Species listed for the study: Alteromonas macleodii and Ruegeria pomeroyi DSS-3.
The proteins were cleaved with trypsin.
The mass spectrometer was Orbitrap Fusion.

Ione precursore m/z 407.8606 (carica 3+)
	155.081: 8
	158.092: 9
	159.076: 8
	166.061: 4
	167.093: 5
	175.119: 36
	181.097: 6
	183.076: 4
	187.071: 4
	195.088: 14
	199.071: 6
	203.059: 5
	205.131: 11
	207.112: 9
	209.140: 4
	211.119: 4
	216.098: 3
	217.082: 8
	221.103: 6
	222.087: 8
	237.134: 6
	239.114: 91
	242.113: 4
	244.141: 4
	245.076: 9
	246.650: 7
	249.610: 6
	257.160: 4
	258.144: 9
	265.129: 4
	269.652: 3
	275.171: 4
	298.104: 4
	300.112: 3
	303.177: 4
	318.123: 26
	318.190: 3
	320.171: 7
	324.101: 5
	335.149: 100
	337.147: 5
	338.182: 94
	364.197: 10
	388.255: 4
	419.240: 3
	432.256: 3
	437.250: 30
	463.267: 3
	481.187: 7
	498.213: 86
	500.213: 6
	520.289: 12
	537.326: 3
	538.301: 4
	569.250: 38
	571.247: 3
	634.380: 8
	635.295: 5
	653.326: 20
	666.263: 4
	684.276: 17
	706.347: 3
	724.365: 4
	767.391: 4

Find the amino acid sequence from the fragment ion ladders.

Precursor m/z = 407.8606, charge = 3+, neutral mass = 1220.560 Da.

The y series is read from the C-terminus and starts from water plus a proton (19.018):
y1 175.119: +156.101 = R
y2 335.149: +160.030 = C(+57.02)
y3 498.213: +163.064 = Y
y4 569.250: +71.037 = A
y5 684.276: +115.026 = D
Subtract the last y ion from the whole peptide (MH+): 537.29 = an unread stretch

b ions, from the N-terminus, starting at a proton (1.007):
b2 239.114: +238.107 = possibly H + T (order not shown)
b3 338.182: +99.068 = V
b4 437.250: +99.068 = V
b5 538.301: +101.051 = T
b6 653.326: +115.025 = D
b7 724.365: +71.039 = A
MH+ minus water minus the last b ion: 479.19 = an unread stretch

These steps get as far as (238.107 Da)VVTDAYC(+57.02)R, leaving the gaps open.

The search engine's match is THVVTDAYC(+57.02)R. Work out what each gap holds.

Gap 238.107 -> TH (238.107)
Its calculated mass is 1220.561 Da, and the precursor gives 1220.560.

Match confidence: 99%
Peak identities: {"175.119": "y1", "335.149": "y2", "498.213": "y3", "249.610": "y3^2", "569.250": "y4", "684.276": "y5", "239.114": "b2", "338.182": "b3", "437.250": "b4", "538.301": "b5", "269.652": "b5^2", "653.326": "b6", "724.365": "b7", "158.092": "y1-NH3", "318.123": "y2-NH3", "481.187": "y3-NH3", "666.263": "y5-H2O", "221.103": "b2-H2O", "320.171": "b3-H2O", "419.240": "b4-H2O", "520.289": "b5-H2O", "706.347": "b7-H2O", "211.119": "a2", "159.076": "internal-DA-CO", "187.071": "internal-DA", "199.071": "internal-TD-H2O", "209.140": "internal-HV-CO", "217.082": "internal-TD", "237.134": "internal-HV", "324.101": "internal-YC(+57.02)"}